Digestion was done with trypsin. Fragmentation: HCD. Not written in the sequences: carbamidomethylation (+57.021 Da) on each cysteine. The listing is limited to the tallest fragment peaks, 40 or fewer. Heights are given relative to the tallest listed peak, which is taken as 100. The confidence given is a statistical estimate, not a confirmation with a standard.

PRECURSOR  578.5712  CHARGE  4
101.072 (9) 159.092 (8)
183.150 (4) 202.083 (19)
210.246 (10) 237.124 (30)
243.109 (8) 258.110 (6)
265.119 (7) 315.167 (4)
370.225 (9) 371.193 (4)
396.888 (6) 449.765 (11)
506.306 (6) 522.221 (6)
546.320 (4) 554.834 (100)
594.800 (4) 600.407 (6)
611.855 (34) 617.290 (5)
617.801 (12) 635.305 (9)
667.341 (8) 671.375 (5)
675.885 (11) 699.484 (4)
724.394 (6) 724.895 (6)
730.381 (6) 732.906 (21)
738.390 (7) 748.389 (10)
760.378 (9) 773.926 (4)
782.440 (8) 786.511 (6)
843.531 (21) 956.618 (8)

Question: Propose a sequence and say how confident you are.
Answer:
1. TYQELLVNQNPIAQPLASRR, firm, 99%

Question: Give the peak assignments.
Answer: 101.072 imm(Q), 237.124 a(2), 243.109 internal NQ, 258.110 internal QE, 265.119 b(2), 370.225 y(10)³⁺, 371.193 internal QEL, 449.765 y(8)²⁺, 506.306 y(9)²⁺, 522.221 b(4), 546.320 y(10)-NH3²⁺, 554.834 y(10)²⁺, 611.855 y(11)²⁺, 617.290 b(5)-H2O, 635.305 b(5), 675.885 y(12)²⁺, 724.394 y(13)-NH3²⁺, 724.895 y(13)-NH3²⁺ 13C, 730.381 b(6)-H2O, 732.906 y(13)²⁺, 748.389 b(6), 773.926 y(14)-NH3²⁺, 782.440 y(14)²⁺

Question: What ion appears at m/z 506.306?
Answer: The signal at m/z 506.306 corresponds to y(9)²⁺, namely the last 9 residues (IAQPLASRR), charge 2+.

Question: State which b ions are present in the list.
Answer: b2, b4, b5 and b6.

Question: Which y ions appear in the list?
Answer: y8, y9, y10, y11, y12, y13 and y14.

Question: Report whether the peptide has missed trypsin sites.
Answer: Total missed: 1 (after R19).